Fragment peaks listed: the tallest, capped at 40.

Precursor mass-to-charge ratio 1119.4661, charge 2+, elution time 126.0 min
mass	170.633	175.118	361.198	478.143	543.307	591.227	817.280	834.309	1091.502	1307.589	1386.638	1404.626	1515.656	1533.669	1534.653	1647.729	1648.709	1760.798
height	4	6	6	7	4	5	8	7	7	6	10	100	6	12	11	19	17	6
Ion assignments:
ion	m/z
y1	175.118
y2	361.198
y8	1091.502
y11	1404.626
y12	1533.669
y14	1760.798
b4	478.143
b5	591.227
b7	834.309
y12-H2O	1515.656
b7-NH3	817.280
Best hit: GMEC[+57.0215]LNEPSEEEEETLWR [0.90]
Modifications: carbamidomethylation on C4; Molecular formula: C92H140N24O37S2; Mass error: -3.4 ppm; Bonds covered: 7 of 17

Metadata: Source organism: Aquifex aeolicus. Shotgun proteomic profiling of the chemolithoautotrophic hyperthermophile Aquifex aeolicus grown on hydrogen, thiosulfate and CO2, to check which carbon fixation enzymes (reverse TCA cycle, putative Wood-Ljungdahl-like pathway) are produced. These two runs are duplicate total-protein extracts prepared with the S-Trap method; there is no experimental contrast. Sample conditions: strain: VF5; material: cells; medium: SME mineral medium with thiosulfate under H2/CO2; time: late exponential phase; extract: total protein extract (5% SDS), S-Trap digestion. Digestion enzyme: trypsin. Fragmentation: HCD; instrument: Q Exactive.